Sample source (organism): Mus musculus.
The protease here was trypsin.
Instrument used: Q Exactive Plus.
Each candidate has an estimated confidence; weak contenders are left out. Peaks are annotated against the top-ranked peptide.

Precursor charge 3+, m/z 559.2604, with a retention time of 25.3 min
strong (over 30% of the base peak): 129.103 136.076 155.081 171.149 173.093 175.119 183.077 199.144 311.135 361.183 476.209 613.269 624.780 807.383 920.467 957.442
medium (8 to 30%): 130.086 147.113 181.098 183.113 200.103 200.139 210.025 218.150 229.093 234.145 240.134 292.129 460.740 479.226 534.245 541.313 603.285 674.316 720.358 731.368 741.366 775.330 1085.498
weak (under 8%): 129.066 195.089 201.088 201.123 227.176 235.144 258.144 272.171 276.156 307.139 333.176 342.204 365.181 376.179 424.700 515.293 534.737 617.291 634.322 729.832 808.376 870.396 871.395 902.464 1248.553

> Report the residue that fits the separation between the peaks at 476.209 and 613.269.
Difference 137.060, in line with histidine (H) (residue mass 137.059).

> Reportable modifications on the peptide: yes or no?
Modifications to report: none.

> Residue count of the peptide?
Residues: 14.

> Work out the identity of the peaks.
imm(Y): 136.076
a2: 173.093
y1: 175.119
y3^2+: 181.098
b2-H2O: 183.077
AQ internal: 200.103
b2: 201.088
EK-H2O internal: 240.134
EK internal: 258.144
YQ internal: 292.129
y5^2+: 307.139
b3-H2O: 311.135
y3: 361.183
y4: 476.209
y8^2+: 479.226
y9-H2O^2+: 534.245
y9-NH3^2+: 534.737
y5: 613.269
y10^2+: 624.780
y11^2+: 674.316
y12-NH3^2+: 729.832
y6: 741.366
y7: 870.396
y7 13C: 871.395
y8: 957.442
y9: 1085.498
y10: 1248.553

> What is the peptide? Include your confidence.
1. EAQVYQSEKHDADR | 99%

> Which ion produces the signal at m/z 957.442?
The ion y8 accounts for m/z 957.442: the last 8 residues (SEKHDADR), charge 1+.